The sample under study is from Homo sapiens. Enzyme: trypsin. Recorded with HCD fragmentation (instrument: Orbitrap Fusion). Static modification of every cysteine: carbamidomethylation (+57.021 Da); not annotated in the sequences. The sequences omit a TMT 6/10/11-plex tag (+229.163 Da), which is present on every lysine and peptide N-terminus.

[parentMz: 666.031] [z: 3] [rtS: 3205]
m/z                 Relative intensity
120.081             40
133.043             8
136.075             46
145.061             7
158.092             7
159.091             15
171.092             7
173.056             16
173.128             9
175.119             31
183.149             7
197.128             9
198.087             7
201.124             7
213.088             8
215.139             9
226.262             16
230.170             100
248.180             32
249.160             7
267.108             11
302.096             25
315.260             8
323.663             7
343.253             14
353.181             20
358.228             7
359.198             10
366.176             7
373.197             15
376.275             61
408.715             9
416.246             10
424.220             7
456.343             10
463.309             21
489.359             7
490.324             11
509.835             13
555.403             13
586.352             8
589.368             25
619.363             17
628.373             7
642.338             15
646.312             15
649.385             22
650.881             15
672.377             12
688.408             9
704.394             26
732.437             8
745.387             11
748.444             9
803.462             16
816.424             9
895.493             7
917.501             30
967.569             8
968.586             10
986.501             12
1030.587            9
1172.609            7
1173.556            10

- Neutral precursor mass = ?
  Neutral mass: 1995.071 Da; formula: (m/z − 1.00728) × 3.

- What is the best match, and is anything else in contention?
  AGCQVASTMLVWSK (confident, 99%)

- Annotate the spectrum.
  230.170 is whole tag, 376.275 is y_1+, 649.385 is y_3+, 463.309 is y_2+, 646.312 is b_4+, 159.091 is Imm-W, 986.501 is b_8-H2O+, 745.387 is b_5+, 816.424 is b_6+, 133.043 is Imm-C(cam), 358.228 is b_2+

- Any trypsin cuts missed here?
  The peptide contains none.

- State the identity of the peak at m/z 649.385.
  It is y_3+ at m/z 649.385: the last 3 residues (WSK), charge 1+.

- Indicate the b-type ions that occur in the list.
  b2, b4, b5 and b6.